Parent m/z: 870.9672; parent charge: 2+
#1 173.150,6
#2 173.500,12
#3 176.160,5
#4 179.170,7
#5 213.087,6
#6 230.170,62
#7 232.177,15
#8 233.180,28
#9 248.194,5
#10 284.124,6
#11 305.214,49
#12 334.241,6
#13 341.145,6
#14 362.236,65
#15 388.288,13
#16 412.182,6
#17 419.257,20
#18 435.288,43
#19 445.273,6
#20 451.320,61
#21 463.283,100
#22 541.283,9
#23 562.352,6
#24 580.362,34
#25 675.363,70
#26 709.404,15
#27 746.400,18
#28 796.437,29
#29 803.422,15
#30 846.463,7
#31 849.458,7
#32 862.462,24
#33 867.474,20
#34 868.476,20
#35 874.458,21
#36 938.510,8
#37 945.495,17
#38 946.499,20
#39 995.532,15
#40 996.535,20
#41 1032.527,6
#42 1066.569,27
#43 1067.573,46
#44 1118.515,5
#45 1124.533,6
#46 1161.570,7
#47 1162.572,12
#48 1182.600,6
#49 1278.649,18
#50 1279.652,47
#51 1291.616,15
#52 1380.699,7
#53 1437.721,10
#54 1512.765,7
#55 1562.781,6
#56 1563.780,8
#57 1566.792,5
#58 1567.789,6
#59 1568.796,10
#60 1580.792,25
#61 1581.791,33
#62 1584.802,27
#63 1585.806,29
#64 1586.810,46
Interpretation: [TMTpro]-GTPDAGAASEEK[TMTpro]
Certainty: firm, 99%
Modifications: a TMTpro tag on the N-terminus and a TMTpro tag on K12
Bonds covered: 10 of 11
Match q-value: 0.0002
Residues the ladder does not order: P3-D4
Assignments: 213.087 = internal PD, 284.124 = internal PDA, 305.214 = whole tag, 334.241 = a1, 341.145 = internal PDAG, 362.236 = b1, 412.182 = internal PDAGA, 435.288 = a2, 445.273 = b2-H2O, 451.320 = y1, 463.283 = b2, 562.352 = y2-H2O, 580.362 = y2, 675.363 = b4, 709.404 = y3, 746.400 = b5, 796.437 = y4, 803.422 = b6, 846.463 = a7, 849.458 = y5-H2O, 867.474 = y5, 868.476 = y5 isotope, 874.458 = b7, 938.510 = y6, 945.495 = b8, 995.532 = y7, 1032.527 = b9, 1066.569 = y8, 1161.570 = b10, 1278.649 = y10

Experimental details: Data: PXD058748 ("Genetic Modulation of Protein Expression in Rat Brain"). Organism of origin: Rattus norvegicus. Recorded for this sample: material: whole brain. Cleaved with trypsin. The measurements used Orbitrap Fusion as the mass spectrometer and HCD for fragmentation.